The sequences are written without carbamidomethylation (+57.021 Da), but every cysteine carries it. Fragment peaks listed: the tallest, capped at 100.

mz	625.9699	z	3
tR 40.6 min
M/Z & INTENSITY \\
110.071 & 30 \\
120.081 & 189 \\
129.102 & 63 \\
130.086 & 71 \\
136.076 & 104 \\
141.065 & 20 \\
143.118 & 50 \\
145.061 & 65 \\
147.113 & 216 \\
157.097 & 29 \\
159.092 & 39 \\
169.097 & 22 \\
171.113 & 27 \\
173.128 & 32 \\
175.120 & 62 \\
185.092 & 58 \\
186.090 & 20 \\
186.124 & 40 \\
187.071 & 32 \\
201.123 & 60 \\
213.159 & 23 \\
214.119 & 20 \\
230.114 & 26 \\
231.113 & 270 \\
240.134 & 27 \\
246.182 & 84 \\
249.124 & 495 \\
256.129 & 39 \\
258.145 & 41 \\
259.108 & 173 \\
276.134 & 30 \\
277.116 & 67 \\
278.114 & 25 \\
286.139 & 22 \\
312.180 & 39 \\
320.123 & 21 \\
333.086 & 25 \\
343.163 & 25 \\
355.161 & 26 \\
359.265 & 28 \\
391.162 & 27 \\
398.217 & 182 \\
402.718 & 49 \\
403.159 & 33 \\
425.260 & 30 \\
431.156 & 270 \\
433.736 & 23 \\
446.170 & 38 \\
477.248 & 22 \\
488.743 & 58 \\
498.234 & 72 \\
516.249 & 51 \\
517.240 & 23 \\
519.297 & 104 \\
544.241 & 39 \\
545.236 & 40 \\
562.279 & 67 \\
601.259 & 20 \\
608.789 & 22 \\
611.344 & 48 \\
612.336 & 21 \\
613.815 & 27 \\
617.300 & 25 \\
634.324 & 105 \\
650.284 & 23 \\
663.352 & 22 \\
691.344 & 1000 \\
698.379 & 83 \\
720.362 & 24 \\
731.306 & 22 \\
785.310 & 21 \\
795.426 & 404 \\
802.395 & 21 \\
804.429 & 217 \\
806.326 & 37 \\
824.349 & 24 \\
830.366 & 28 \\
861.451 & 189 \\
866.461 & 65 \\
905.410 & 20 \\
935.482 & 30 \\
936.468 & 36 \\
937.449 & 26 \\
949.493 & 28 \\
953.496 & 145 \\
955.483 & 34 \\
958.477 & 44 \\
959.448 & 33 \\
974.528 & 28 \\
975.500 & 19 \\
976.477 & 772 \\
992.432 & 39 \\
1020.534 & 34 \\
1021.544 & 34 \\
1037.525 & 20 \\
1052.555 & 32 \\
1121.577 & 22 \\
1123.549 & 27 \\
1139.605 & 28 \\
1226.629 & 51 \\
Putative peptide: AN[+0.9840]SYNVSSVSAPSWLHR
Confidence: 70%
Alternative assignments: ANSYN[+0.9840]VSSVSAPSWLHR 25%
Marked peaks, taking the likeliest candidate:
- 175.120: y1+ +R
- 312.180: y2+ +H
- 425.260: y3+ +L
- 611.344: y4+ +W
- 698.379: y5+ +S
- 795.426: y6+ +P
- 398.217: y6++
- 866.461: y7+ +A
- 433.736: y7++
- 953.496: y8+ +S
- 477.248: y8++
- 1052.555: y9+ +V
- 1139.605: y10+ +S
- 1226.629: y11+ +S
- 613.815: y11++
- 663.352: y12++ +V
- 720.362: y13++ +N
- 187.071: b2+ +AN[+0.9840]
- 650.284: b6+
- 824.349: b8+ +SS
- 935.482: y8-H2O+
- 936.468: y8-NH3+
- 1121.577: y10-H2O+
- 806.326: b8-H2O+
- 905.410: b9-H2O+
- 992.432: b10-H2O+
- 240.134: int(VSA-H2O)
- 256.129: int(SAP)
- 258.145: int(VSA)
- 343.163: int(SAPS)
- 110.071: Imm-H
- 136.076: Imm-Y
- 159.092: Imm-W

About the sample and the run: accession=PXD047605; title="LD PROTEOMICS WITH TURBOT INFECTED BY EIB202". The specimen is from Scophthalmus maximus. Peptides were produced with trypsin as the protease. Instrument: Q Exactive HF; fragmentation: HCD.